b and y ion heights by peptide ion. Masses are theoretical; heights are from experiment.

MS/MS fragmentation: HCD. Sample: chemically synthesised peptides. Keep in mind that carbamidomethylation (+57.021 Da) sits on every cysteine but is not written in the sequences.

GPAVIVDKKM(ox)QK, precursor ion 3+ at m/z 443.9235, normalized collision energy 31
147.113   52% [y1+]
155.081   61% [b2+]
226.119   46% [b3+]
325.187   8% [b4+]
339.702   17% [y5++]
397.215   11% [y6++]
446.750   34% [y7++]
503.292   77% [y8++]
537.340   6% [b6+]
550.302   10% [y4+]
552.826   44% [y9++]
588.344   100% [y10++]
678.397   10% [y5+]
793.424   23% [y6+]
892.492   20% [y7+]
1005.576   10% [y8+]

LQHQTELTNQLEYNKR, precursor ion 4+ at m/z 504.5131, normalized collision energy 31
175.119   18% [y1+]
242.150   9% [b2+]
254.137   3% [b4++]
290.664   19% [y4++]
303.214   8% [y2+]
304.661   7% [b5++]
355.185   24% [y5++]
355.521   2% [y8+++]
369.182   19% [b6++]
379.209   18% [b3+]
411.727   18% [y6++]
417.257   17% [y3+]
425.725   4% [b7++]
475.756   14% [y7++]
476.248   12% [b8++]
507.267   14% [b4+]
532.778   50% [y8++]
533.270   37% [b9++]
580.320   70% [y4+]
583.302   81% [y9++]
591.967   8% [y14+++]
597.299   6% [b10++]
608.315   14% [b5+]
639.844   44% [y10++]
704.365   11% [y11++]
709.363   100% [y5+]
737.358   38% [b6+]
754.889   5% [y12++]
818.918   3% [y13++]
822.447   58% [y6+]
850.442   11% [b7+]
950.505   15% [y7+]
951.489   10% [b8+]
1064.548   10% [y8+]
1065.532   6% [b9+]
1165.596   4% [y9+]

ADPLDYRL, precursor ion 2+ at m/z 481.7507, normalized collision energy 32
132.102   4% [y1+]
187.071   14% [b2+]
284.124   3% [b3+]
288.203   2% [y2+]
340.192   1% [y5++]
388.719   100% [y6++]
446.232   1% [y7++]
451.266   80% [y3+]
566.293   95% [y4+]
679.377   78% [y5+]
776.430   56% [y6+]

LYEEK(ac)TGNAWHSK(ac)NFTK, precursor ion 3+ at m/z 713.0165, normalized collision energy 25
147.113   3% [y1+]
248.160   2% [y2+]
277.155   37% [b2+]
406.197   9% [b3+]
452.238   2% [y7++]
545.277   3% [y8++]
580.796   2% [y9++]
637.817   2% [y10++]
666.328   25% [y11++]
705.345   6% [b5+]
716.852   60% [y12++]
766.409   9% [y6+]
801.905   31% [y13++]
806.393   2% [b6+]
866.426   46% [y14++]
903.468   8% [y7+]
930.947   100% [y15++]
1012.479   16% [y16++]
1089.548   5% [y8+]

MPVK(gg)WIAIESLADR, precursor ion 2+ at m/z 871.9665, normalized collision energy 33
175.119   16% [y1+]
229.101   9% [b2+]
290.146   2% [y2+]
328.169   24% [b3+]
361.183   5% [y3+]
561.299   18% [y5+]
570.307   28% [b4+]
690.342   19% [y6+]
708.386   9% [y11++]
756.386   11% [b5+]
757.920   4% [y12++]
803.426   24% [y7+]
806.446   25% [y13++]
869.470   11% [b6+]
874.463   86% [y8+]
940.507   8% [b7+]
987.547   70% [y9+]
1053.591   4% [b8+]
1173.626   100% [y10+]
1415.764   36% [y11+]
1514.833   13% [y12+]
1611.885   2% [y13+]

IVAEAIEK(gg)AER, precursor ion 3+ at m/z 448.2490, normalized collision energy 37
175.119   34% [y1+]
213.160   21% [b2+]
284.197   6% [b3+]
304.162   13% [y2+]
373.693   2% [y5++]
375.199   37% [y3+]
413.239   3% [b4+]
430.235   6% [y6++]
484.277   4% [b5+]
617.337   48% [y4+]
746.379   100% [y5+]
859.463   53% [y6+]
930.500   67% [y7+]
1059.543   16% [y8+]
1130.580   9% [y9+]

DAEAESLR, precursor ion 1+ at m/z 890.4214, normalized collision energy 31
175.119   43% [y1+]
187.071   2% [b2+]
288.203   3% [y2+]
316.114   9% [b3+]
375.235   14% [y3+]
387.151   6% [b4+]
504.278   1% [y4+]
516.194   4% [b5+]
575.315   20% [y5+]
603.226   5% [b6+]
716.310   3% [b7+]
775.394   100% [y7+]